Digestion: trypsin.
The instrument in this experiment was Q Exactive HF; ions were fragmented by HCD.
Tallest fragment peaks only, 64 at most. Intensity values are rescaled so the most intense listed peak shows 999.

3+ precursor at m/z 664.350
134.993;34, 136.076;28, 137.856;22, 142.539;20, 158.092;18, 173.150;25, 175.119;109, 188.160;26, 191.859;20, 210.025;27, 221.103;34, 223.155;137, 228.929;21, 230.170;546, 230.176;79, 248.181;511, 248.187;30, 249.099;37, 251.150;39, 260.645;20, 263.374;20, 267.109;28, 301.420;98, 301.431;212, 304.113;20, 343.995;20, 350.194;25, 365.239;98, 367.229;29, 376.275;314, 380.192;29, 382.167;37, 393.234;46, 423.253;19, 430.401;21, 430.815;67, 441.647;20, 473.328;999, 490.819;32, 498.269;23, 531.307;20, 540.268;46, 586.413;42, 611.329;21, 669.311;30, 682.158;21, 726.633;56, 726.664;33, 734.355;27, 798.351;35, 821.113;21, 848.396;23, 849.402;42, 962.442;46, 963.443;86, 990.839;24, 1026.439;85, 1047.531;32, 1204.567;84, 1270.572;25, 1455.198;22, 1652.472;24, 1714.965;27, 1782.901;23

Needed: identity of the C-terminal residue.
Residue: lysine (K).

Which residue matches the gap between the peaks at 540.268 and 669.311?
gap=129.043; residue=glutamate (E); residue mass=129.043

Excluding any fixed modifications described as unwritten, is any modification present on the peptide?
Yes, record a TMT 6/10/11-plex tag on the N-terminus, oxidation on M2 and a TMT 6/10/11-plex tag on K12.

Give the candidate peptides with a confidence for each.
[TMT6plex]-YM[Oxidation]EENNLEHIPK[TMT6plex]
Confidence: 0.99

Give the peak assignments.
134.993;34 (?), 136.076;28 (Y immonium), 137.856;22 (?), 142.539;20 (?), 158.092;18 (?), 173.150;25 (?), 175.119;109 (?), 188.160;26 (?), 191.859;20 (?), 210.025;27 (?), 221.103;34 (?), 223.155;137 (?), 228.929;21 (?), 230.170;546 (tag ion), 230.176;79 (?), 248.181;511 (?), 248.187;30 (?), 249.099;37 (?), 251.150;39 (?), 260.645;20 (?), 263.374;20 (?), 267.109;28 (?), 301.420;98 (?), 301.431;212 (?), 304.113;20 (?), 343.995;20 (?), 350.194;25 (?), 365.239;98 (a1), 367.229;29 (?), 376.275;314 (y1), 380.192;29 (internal LEH), 382.167;37 (?), 393.234;46 (b1), 423.253;19 (?), 430.401;21 (?), 430.815;67 (?), 441.647;20 (?), 473.328;999 (y2), 490.819;32 (?), 498.269;23 (?), 531.307;20 (?), 540.268;46 (b2), 586.413;42 (y3), 611.329;21 (?), 669.311;30 (b3), 682.158;21 (?), 726.633;56 (?), 726.664;33 (?), 734.355;27 (b4-CH4SO), 798.351;35 (b4), 821.113;21 (?), 848.396;23 (b5-CH4SO), 849.402;42 (?), 962.442;46 (b6-CH4SO), 963.443;86 (?), 990.839;24 (?), 1026.439;85 (b6), 1047.531;32 (?), 1204.567;84 (b8-CH4SO), 1270.572;25 (?), 1455.198;22 (?), 1652.472;24 (?), 1714.965;27 (?), 1782.901;23 (?)

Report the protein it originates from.
Oxysterol-binding protein-related protein 6 (Osbpl6, Q8BXR9), residues 910 to 921.

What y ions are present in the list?
y1, y2 and y3.

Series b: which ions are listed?
b1, b2, b3, b4 and b6.